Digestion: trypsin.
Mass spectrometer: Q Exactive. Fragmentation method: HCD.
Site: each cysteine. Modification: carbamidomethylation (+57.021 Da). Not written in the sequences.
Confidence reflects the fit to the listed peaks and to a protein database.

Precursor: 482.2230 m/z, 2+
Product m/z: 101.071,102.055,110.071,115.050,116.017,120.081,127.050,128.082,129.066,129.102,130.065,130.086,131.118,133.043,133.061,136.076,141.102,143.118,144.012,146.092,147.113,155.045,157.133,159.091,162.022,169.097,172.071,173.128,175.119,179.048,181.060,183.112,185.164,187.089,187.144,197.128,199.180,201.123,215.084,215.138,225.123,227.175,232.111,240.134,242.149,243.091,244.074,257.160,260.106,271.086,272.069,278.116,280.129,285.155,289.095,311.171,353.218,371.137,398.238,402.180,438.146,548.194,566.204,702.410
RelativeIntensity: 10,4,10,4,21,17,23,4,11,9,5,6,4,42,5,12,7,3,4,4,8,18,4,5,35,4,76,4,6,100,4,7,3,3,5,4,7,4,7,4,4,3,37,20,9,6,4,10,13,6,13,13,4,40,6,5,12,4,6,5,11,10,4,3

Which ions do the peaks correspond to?
179.048: y1 | 278.116: y2 | 438.146: y3 | 566.204: y4 | 172.071: b2 | 285.155: b3 | 398.238: b4 | 260.106: y2-H2O | 548.194: y4-H2O | 155.045: b2-NH3 | 257.160: a3 | 402.180: int LQC | 101.071: immonium Q | 133.043: immonium C(cam)

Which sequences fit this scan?
GNLLQCVC
Probability correct: 99%

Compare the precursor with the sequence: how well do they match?
m/z calculated: 482.2230. Resulting error: +0.1 ppm.

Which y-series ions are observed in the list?
y1, y2, y3 and y4.

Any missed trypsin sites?
No, none.

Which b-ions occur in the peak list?
b2, b3 and b4.